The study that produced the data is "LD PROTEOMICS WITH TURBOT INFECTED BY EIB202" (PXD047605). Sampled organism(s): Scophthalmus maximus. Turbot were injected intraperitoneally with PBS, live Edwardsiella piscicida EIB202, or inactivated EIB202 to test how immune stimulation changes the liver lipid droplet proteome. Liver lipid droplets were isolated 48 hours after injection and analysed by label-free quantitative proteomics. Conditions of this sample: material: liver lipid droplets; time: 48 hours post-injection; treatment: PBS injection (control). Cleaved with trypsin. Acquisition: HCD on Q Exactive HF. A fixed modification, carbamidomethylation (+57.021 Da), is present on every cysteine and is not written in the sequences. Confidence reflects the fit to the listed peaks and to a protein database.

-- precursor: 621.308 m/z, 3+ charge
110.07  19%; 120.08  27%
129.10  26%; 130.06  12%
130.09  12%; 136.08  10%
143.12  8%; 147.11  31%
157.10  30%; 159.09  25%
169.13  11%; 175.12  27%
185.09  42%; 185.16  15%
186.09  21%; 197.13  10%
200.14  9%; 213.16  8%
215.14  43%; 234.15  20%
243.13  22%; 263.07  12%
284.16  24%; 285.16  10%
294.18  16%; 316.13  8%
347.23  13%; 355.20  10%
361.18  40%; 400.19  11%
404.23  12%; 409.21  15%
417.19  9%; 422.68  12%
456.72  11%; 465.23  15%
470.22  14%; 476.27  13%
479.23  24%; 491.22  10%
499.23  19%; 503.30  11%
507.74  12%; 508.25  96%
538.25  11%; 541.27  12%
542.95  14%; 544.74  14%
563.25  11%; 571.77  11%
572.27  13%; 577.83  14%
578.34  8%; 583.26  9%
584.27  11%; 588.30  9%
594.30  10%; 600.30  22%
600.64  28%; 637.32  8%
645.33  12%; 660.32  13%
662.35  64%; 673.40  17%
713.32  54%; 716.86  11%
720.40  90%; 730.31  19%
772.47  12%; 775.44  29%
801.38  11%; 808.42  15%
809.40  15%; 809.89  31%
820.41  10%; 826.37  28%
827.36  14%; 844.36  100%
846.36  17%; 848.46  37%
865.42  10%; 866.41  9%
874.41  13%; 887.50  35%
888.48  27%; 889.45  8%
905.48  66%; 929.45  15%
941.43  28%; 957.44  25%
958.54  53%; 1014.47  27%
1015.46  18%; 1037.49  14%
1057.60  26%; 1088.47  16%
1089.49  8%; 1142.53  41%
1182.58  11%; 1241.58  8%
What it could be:
#1 EMRPSENLGQVLFGER, 90%
Formula: C79H128N24O26S; Monoisotopic mass: 1860.9152 Da; Explained intensity: 37%; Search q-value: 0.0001; Precursor neutral mass: 1860.902 Da
Peak assignments: b(7) at 844.36, y(4) at 508.25, y(6) at 720.40, y(8) at 905.48, b(10) at 1142.53, y(3) at 361.18, y(7) at 848.46, y(1) at 175.12, b(9) at 1014.47, immonium F at 120.08, b(8) at 957.44, b(8)²⁺ at 479.23, b(6) at 730.31, b(9)-NH3²⁺ at 499.23, a(8) at 929.45, b(8)-H2O²⁺ at 470.22, b(10)²⁺ iso1 at 572.27, b(7)²⁺ at 422.68, b(9)²⁺ at 507.74, b(10)-NH3²⁺ at 563.25, b(10)²⁺ at 571.77, int(NLG) at 285.16, y(4)-NH3 at 491.22, b(3) at 417.19, b(5)-H2O at 583.26, b(11) at 1241.58